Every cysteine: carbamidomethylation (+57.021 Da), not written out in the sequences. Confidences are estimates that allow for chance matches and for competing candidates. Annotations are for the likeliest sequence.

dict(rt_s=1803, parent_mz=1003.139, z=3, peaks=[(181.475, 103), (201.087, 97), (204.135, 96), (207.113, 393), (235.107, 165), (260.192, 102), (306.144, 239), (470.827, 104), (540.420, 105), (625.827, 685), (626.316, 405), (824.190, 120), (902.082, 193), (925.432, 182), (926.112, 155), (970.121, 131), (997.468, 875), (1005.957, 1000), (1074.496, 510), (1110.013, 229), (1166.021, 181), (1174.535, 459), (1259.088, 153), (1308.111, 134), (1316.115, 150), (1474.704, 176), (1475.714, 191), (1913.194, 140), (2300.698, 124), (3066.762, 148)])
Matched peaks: 204.135 (y2 +GK) | 625.827 (y12 2+) | 1005.957 (y20 2+) | 1074.496 (y21 2+ +H) | 1110.013 (y22 2+ +A) | 1259.088 (y25 2+ +GIQ) | 1316.115 (y26 2+ +N) | 235.107 (b2 +SF) | 306.144 (b3 +A) | 997.468 (b10) | 207.113 (a2) | 201.087 (int AE)
Sequence: SFAANGIQAHPESSTGSDARTTAESQTTGK (90%)
Monoisotopic mass: 3006.3915 Da | Intensity explained: 59% | Bonds covered: 9 of 29 | Taxon: Homo sapiens | Residues whose order the peaks leave open: S1-F2, G6-Q8, P11-D18, A19-T28, G29-K30

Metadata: Sample from Homo sapiens. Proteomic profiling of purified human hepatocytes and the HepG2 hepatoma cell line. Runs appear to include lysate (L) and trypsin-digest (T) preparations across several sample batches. Experimental condition: method: Q Exactive, LC-MS/MS. Proteolysis: trypsin. Fragmentation mode: HCD.